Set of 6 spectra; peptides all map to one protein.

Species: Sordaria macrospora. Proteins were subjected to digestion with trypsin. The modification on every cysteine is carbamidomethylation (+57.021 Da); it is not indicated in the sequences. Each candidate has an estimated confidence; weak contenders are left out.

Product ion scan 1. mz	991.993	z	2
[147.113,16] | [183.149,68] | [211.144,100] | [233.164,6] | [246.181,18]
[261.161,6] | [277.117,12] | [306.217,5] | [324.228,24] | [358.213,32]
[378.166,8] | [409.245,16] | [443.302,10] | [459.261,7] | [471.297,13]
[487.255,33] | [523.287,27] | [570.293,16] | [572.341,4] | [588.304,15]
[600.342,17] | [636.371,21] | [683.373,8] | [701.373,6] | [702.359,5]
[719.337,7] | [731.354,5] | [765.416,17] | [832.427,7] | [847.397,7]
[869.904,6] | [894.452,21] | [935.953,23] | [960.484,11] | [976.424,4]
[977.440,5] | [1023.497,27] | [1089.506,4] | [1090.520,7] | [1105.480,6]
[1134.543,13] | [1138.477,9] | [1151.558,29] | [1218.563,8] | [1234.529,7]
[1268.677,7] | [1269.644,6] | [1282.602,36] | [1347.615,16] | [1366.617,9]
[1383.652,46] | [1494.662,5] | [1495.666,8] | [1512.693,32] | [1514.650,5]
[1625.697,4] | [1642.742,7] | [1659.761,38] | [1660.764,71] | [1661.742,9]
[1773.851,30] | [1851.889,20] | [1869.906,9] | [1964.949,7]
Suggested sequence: IPIFETMQEEELNYVK (confidence 99%)
Peak labels:
147.113,y1
183.149,a2
211.144,b2
233.164,internal-IF-CO
246.181,y2
261.161,internal-IF
277.117,internal-FE
306.217,b3-H2O
324.228,b3
358.213,internal-PIF
378.166,internal-FET
409.245,y3
443.302,a4
471.297,b4
487.255,internal-PIFE
523.287,y4
572.341,a5
588.304,internal-PIFET
600.342,b5
636.371,y5
683.373,b6-H2O
765.416,y6
832.427,b7
894.452,y7
960.484,b8
1023.497,y8
1134.543,y9-NH3
1151.558,y9
1218.563,b10
1282.602,y10
1347.615,b11
1366.617,y11-NH3
1383.652,y11
1494.662,y12-H2O
1495.666,y12-NH3
1512.693,y12
1642.742,y13-NH3
1659.761,y13
1660.764,y13 isotope
1851.889,y15-H2O
1869.906,y15

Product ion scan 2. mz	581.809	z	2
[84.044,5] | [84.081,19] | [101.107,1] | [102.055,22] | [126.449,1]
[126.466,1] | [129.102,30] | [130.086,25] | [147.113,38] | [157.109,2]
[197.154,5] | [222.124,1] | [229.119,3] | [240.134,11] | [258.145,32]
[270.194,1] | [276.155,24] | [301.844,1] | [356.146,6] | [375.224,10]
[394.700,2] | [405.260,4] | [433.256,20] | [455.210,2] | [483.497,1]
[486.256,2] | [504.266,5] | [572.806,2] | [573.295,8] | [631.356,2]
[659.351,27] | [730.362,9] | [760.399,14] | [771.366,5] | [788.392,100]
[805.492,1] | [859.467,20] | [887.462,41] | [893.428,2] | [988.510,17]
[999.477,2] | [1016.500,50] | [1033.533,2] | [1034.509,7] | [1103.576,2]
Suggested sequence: RLYPEEVEK (confidence 99%)
Peak labels:
84.044,imm. E-H2O
84.081,imm. K-NH3
101.107,imm. K
102.055,imm. E
129.102,y1-H2O
130.086,y1-NH3
147.113,y1
229.119,internal-EV
258.145,y2-H2O
270.194,b2
276.155,y2
356.146,internal-PEE
375.224,y3
394.700,b6++
405.260,a3
433.256,b3
455.210,internal-PEEV
486.256,y4-H2O
504.266,y4
572.806,parent-H2O++
573.295,parent-NH3++
631.356,a5
659.351,b5
730.362,y6
760.399,a6
771.366,b6-NH3
788.392,b6
859.467,a7
887.462,b7
893.428,y7
988.510,a8
999.477,b8-NH3
1016.500,b8

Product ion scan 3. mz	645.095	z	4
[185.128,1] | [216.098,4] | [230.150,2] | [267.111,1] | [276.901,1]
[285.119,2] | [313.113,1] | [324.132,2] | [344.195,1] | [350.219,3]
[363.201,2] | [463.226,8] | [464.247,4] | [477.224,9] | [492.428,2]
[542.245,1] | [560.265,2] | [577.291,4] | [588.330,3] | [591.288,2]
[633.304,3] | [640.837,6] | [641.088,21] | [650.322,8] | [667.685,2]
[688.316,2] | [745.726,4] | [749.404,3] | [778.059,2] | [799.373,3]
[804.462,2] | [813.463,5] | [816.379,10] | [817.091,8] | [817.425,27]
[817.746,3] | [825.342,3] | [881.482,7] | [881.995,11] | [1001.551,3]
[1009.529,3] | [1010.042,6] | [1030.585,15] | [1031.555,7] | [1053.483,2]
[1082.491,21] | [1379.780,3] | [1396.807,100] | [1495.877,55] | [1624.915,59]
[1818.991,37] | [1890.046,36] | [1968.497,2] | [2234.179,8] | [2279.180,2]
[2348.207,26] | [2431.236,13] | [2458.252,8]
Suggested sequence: KTNSEQAGHEVPLRPLAVWTSTR (confidence 99%)
Peak labels:
185.128,internal-LA
216.098,internal-TN
230.150,b2
267.111,internal-HE
324.132,internal-GHE
344.195,b3
363.201,y3
464.247,y4
477.224,b9++
560.265,b5
591.288,b11++
633.304,y5-NH3
640.837,parent-NH3++++
650.322,y5
688.316,b6
749.404,y6
799.373,b8-NH3
804.462,y14-NH3++
816.379,b8
817.091,y22+++
881.482,y15++
1030.585,y9
1082.491,b10
1379.780,y12-NH3
1396.807,y12
1495.877,y13
1624.915,y14
1818.991,y16
1890.046,y17
2234.179,y20
2348.207,y21
2431.236,y22-H2O

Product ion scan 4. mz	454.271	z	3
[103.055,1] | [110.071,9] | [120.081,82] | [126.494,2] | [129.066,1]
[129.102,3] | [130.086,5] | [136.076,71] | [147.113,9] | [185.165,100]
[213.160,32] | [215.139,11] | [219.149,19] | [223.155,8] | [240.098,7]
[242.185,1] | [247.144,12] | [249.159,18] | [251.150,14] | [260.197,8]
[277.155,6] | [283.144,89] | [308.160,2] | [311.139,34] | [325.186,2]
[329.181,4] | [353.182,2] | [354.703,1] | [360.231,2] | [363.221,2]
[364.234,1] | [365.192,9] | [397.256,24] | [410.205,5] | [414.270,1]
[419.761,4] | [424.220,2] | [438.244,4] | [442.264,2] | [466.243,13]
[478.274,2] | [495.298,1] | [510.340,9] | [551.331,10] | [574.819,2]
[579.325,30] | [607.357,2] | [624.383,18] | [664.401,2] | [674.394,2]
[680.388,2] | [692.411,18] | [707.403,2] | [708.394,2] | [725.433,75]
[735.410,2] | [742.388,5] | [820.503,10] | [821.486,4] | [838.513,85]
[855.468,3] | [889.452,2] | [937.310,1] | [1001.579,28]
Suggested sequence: IVFYLTNLHIK (confidence 99%)
Peak labels:
110.071,imm. H
120.081,imm. F
129.102,y1-H2O
130.086,y1-NH3
136.076,imm. Y
147.113,y1
185.165,a2
213.160,b2
215.139,internal-LT
219.149,internal-VF-CO
223.155,internal-LH-CO
242.185,y2-H2O
247.144,internal-VF
249.159,internal-YL-CO
251.150,internal-LH
260.197,y2
277.155,internal-YL
283.144,internal-FY-CO
311.139,internal-FY
329.181,internal-LTN
354.703,y6-NH3++
360.231,b3
363.221,y6++
364.234,internal-LHI
365.192,internal-NLH
397.256,y3
410.205,internal-VFY
419.761,y7++
424.220,internal-FYL
442.264,internal-LTNL
466.243,internal-TNLH
478.274,internal-NLHI
510.340,y4
607.357,y5-NH3
624.383,y5
725.433,y6
820.503,y7-H2O
821.486,y7-NH3
838.513,y7
1001.579,y8

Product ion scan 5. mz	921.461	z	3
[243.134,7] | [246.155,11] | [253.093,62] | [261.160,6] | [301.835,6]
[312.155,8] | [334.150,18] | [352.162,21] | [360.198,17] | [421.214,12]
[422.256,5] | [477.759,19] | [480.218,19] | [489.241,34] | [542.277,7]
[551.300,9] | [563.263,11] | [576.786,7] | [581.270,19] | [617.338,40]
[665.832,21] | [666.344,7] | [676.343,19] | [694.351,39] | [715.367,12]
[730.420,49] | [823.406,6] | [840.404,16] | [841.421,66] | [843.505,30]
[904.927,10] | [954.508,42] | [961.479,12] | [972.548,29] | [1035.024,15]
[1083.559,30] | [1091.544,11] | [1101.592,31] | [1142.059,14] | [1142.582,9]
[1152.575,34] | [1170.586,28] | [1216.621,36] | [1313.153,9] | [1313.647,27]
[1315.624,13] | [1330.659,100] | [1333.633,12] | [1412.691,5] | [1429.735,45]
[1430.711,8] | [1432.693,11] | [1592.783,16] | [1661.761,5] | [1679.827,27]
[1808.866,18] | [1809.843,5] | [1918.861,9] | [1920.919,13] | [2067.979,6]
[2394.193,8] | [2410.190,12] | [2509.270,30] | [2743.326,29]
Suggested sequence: HDVQTLFLESYVNDEEILKENAR (confidence 99%)
Peak labels:
243.134,internal-LE
246.155,y2
253.093,b2
261.160,internal-LF
334.150,b3-H2O
352.162,b3
360.198,y3
421.214,b7++
422.256,y7++
477.759,b8++
480.218,b4
489.241,y4
542.277,b9++
551.300,y9++
563.263,b5-H2O
576.786,b10-H2O++
581.270,b5
617.338,y5
665.832,y11++
676.343,b6-H2O
694.351,b6
715.367,y12++
730.420,y6
823.406,b7-H2O
840.404,y14++
841.421,b7
843.505,y7
904.927,y15++
954.508,b8
961.479,y16++
972.548,y8
1035.024,y17++
1083.559,b9
1091.544,y18++
1101.592,y9
1142.582,a10
1152.575,b10-H2O
1170.586,b10
1216.621,y10
1313.153,y22++
1313.647,y11-NH3
1315.624,b11-H2O
1330.659,y11
1333.633,b11
1412.691,y12-NH3
1429.735,y12
1432.693,b12
1592.783,y13
1661.761,b14
1679.827,y14
1808.866,y15
2394.193,y20-NH3

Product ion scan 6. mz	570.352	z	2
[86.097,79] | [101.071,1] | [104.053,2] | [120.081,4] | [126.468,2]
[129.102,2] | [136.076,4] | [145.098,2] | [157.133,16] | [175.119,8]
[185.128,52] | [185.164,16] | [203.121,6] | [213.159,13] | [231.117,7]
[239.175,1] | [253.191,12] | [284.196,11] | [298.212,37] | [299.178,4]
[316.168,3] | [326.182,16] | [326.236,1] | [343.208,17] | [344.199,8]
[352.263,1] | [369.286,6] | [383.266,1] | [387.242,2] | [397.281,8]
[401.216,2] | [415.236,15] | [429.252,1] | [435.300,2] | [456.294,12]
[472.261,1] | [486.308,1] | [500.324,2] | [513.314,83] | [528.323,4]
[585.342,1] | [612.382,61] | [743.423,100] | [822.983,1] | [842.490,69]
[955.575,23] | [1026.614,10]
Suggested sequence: IAIVMVGLPAR (confidence 99%)
Peak labels:
86.097,imm. L/I
104.053,imm. M
157.133,a2
175.119,y1
185.128,b2
185.164,internal-IV-CO
203.121,internal-VM-CO
213.159,internal-IV
231.117,internal-VM
284.196,internal-AIV
298.212,b3
326.182,y3-NH3
343.208,y3
344.199,internal-IVM
369.286,a4
397.281,b4
415.236,internal-AIVM
456.294,y4
500.324,a5
513.314,y5
528.323,b5
612.382,y6
743.423,y7
842.490,y8
955.575,y9
1026.614,y10

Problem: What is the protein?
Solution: 6-phosphofructo-2-kinase domain-containing protein (SMACR_03247, A0A8S9A1F6).

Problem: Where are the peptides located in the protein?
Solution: IAIVMVGLPAR (55-65), HDVQTLFLESYVNDEEILKENAR (166-188), IPIFETMQEEELNYVK (217-232), IVFYLTNLHIK (254-264), KTNSEQAGHEVPLRPLAVWTSTR (312-334), RLYPEEVEK (375-383).

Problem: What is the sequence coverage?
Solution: In residues: 93 of 541, or 17%.